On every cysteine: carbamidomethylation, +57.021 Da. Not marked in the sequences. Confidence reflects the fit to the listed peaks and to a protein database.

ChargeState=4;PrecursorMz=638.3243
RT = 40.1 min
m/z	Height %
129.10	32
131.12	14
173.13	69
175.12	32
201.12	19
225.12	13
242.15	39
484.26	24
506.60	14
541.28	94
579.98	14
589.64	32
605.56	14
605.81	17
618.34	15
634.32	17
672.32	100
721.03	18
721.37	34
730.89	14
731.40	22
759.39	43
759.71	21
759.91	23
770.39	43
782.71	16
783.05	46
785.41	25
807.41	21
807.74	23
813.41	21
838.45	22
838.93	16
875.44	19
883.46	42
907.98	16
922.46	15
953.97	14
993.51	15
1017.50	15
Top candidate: IQFKQDDGTGPEKIAHIMGPPDR, 99%
Modified residues: none
Error: -0.6 ppm
Backbone bonds with an ion: 13 of 22
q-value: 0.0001
Source protein: Far upstream element-binding protein 2 (KHSRP, Q92945)
Residues: 356-378
Observed mass: 2549.268 Da
Assignments: y1 (175.12), y4 (484.26), y5 (541.28), y6 (672.32), y7 (785.41), y8 (922.46), y9 (993.51), y13(2+) (730.89), y14(3+) (506.60), y16(2+) (838.45), y19(2+) (1017.50), y20(3+) (721.37), y21(3+) (770.39), b2 (242.15), b7 (875.44), b16(2+) (883.46), b2-NH3 (225.12), y13(2+) iso1 (731.40)

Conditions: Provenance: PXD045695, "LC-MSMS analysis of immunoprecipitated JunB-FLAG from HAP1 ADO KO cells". The sample was obtained from Homo sapiens. The sample: strain: HAP1; material: cells; genotype: ADO knockout, transfected with JUNB-FLAG plasmid; health: chronic myelogenous leukemia derived cell line; treatment: non-targeting control siRNA; dose: 25 nM siRNA; medium: IMDM; extract: JUNB-FLAG immunoprecipitation (Flag-Trap), Arg-C digest. Tandem mass spectra were obtained on Orbitrap Eclipse by means of HCD fragmentation.